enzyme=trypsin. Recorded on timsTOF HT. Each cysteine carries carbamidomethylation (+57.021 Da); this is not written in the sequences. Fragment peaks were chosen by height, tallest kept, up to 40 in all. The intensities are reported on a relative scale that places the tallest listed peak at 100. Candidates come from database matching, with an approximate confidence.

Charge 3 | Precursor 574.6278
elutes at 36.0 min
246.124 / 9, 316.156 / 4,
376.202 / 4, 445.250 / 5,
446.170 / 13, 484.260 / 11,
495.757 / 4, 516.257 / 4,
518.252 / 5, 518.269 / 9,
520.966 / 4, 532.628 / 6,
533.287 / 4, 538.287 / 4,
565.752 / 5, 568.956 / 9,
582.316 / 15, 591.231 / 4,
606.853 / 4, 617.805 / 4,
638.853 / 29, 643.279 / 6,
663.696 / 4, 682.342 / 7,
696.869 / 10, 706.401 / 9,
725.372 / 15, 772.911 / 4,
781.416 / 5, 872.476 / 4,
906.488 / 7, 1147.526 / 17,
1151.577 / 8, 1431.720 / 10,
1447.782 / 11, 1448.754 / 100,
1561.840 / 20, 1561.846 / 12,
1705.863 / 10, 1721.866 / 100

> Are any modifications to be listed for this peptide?
Modifications to report: none.

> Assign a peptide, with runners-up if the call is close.
CLGDIKEAEIRFDR
Certainty: near certain

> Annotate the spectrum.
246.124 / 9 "a(2)+", 316.156 / 4 "n/a",
376.202 / 4 "n/a", 445.250 / 5 "n/a",
446.170 / 13 "b(4)+", 484.260 / 11 "n/a",
495.757 / 4 "n/a", 516.257 / 4 "n/a",
518.252 / 5 "n/a", 518.269 / 9 "y(8)++",
520.966 / 4 "n/a", 532.628 / 6 "n/a",
533.287 / 4 "n/a", 538.287 / 4 "n/a",
565.752 / 5 "n/a", 568.956 / 9 "prec-NH3+++",
582.316 / 15 "y(9)++", 591.231 / 4 "n/a",
606.853 / 4 "n/a", 617.805 / 4 "n/a",
638.853 / 29 "y(10)++", 643.279 / 6 "n/a",
663.696 / 4 "n/a", 682.342 / 7 "n/a",
696.869 / 10 "n/a", 706.401 / 9 "y(5)+",
725.372 / 15 "n/a", 772.911 / 4 "y(13)-NH3++",
781.416 / 5 "y(13)++", 872.476 / 4 "n/a",
906.488 / 7 "y(7)+", 1147.526 / 17 "n/a",
1151.577 / 8 "n/a", 1431.720 / 10 "y(12)-NH3+",
1447.782 / 11 "n/a", 1448.754 / 100 "y(12)+",
1561.840 / 20 "y(13)+", 1561.846 / 12 "n/a",
1705.863 / 10 "n/a", 1721.866 / 100 "prec+"

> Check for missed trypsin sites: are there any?
Missed cleavage count: 2; located after K6 and R11.

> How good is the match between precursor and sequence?
theoretical_mz=574.6262; error=+2.9 ppm.

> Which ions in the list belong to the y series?
y5, y7, y8, y9, y10, y12 and y13.

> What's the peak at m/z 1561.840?
The identity of the m/z 1561.840 peak is y(13)+: the last 13 residues (LGDIKEAEIRFDR), charge 1+.